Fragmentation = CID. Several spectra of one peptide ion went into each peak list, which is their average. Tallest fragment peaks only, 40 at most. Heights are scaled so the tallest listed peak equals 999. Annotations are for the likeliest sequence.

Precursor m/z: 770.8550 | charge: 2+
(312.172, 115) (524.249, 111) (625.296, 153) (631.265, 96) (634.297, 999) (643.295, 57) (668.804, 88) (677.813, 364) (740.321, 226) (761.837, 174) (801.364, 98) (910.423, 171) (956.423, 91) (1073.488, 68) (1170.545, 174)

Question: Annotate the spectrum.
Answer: 634.297 [y11²⁺]; 677.813 [y12²⁺]; 740.321 [y6]; 1170.545 [y10]; 761.837 [p-H2O²⁺]; 910.423 [y8]; 625.296 [y5]; 312.172 [y2]; 524.249 [y4]; 801.364 [b8]; 631.265 [b6]; 668.804 [y12-H2O²⁺]; 1073.488 [y9]; 643.295 [int. PPYGID]

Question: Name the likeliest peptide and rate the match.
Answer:
  ADSPPYGIDTPDHR | 99%

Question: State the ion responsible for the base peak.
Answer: The peak at m/z 634.297 is the ion y11²⁺, which here means the last 11 residues (PPYGIDTPDHR), charge 2+.

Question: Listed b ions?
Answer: b6 and b8.

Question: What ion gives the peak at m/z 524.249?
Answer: The ion y4 accounts for m/z 524.249: the last 4 residues (PDHR), charge 1+.